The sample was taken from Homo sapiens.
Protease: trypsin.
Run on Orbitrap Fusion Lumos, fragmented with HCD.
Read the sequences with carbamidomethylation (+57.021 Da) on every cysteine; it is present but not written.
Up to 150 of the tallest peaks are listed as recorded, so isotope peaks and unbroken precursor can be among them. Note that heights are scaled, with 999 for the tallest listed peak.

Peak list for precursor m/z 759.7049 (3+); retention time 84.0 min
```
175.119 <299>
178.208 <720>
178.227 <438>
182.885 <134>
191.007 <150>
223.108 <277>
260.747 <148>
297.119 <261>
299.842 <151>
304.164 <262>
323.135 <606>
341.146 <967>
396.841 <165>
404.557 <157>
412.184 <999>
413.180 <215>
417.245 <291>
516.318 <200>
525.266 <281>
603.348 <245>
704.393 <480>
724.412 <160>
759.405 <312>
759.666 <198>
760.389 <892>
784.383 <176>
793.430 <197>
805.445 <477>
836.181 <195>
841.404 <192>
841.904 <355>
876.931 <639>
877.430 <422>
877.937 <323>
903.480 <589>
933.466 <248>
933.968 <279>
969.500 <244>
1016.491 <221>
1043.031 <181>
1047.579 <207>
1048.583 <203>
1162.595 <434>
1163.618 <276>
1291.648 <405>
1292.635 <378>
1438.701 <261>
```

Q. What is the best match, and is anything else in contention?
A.
- [-17.0265]-QTQALADQFEDK[+114.0429]TTSVLER [near certain, 99%]

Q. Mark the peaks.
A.
175.119 → y1
304.164 → y2
417.245 → y3
516.318 → y4
603.348 → y5
704.393 → y6
805.445 → y7
1047.579 → y8
1162.595 → y9
1291.648 → y10
1438.701 → y11
841.404 → y13^2+
876.931 → y14^2+
933.466 → y15^2+
341.146 → b3
412.184 → b4
525.266 → b5
323.135 → b3-H2O
841.904 → y13^2+ iso1
877.430 → y14^2+ iso1
877.937 → y14^2+ iso2
933.968 → y15^2+ iso1
1048.583 → y8 iso1

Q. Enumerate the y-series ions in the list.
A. y1, y2, y3, y4, y5, y6, y7, y8, y9, y10, y11, y13, y14 and y15.

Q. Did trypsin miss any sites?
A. No missed sites.

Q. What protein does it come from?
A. Tetratricopeptide repeat protein 27 (TTC27, Q6P3X3), residues 409 to 427.

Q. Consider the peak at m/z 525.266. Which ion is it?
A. The peak at m/z 525.266 is b5: the first 5 residues (QTQAL), charge 1+.